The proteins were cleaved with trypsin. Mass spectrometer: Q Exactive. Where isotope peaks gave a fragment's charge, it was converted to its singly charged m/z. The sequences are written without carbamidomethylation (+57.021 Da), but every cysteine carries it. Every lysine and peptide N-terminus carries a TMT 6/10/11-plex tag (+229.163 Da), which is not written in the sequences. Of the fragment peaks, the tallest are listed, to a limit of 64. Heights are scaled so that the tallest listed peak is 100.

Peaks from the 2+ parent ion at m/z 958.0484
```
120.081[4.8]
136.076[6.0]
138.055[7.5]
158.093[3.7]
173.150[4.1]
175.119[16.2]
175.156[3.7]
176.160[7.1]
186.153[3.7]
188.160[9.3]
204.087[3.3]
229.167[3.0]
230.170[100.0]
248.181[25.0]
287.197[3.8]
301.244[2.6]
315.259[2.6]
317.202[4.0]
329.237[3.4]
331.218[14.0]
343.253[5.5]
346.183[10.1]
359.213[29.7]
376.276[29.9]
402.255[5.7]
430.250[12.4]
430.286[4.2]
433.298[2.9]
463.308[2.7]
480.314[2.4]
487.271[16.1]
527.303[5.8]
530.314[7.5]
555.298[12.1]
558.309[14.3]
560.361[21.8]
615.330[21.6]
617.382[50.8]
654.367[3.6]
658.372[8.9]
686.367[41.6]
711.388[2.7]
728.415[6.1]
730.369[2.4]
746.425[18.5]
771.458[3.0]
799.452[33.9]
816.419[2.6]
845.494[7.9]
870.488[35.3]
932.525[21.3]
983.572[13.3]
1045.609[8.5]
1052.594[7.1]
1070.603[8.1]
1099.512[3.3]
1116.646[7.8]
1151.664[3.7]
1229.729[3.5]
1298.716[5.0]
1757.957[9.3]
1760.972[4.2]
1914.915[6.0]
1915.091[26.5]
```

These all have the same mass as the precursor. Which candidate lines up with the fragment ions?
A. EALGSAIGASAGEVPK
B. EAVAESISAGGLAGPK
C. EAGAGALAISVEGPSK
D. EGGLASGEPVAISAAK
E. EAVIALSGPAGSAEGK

Option C.

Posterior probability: 99%
Labelled peaks: tag ion (230.170), a_1 (331.218), b_1 (359.213), y_1 (376.276), a_2 (402.255), b_2 (430.250), y_2 (463.308), b_3 (487.271), a_4 (530.314), b_4 (558.309), y_3 (560.361), b_5 (615.330), y_4 (617.382), a_6 (658.372), b_6 (686.367), y_5-H2O (728.415), y_5 (746.425), a_7 (771.458), b_7 (799.452), y_6 (845.494), b_8 (870.488), y_7 (932.525), b_9 (983.572), y_8 (1045.609), b_10-H2O (1052.594), b_10 (1070.603), y_9 (1116.646), b_11-H2O (1151.664), y_10 (1229.729), b_12 (1298.716), parent (1915.091)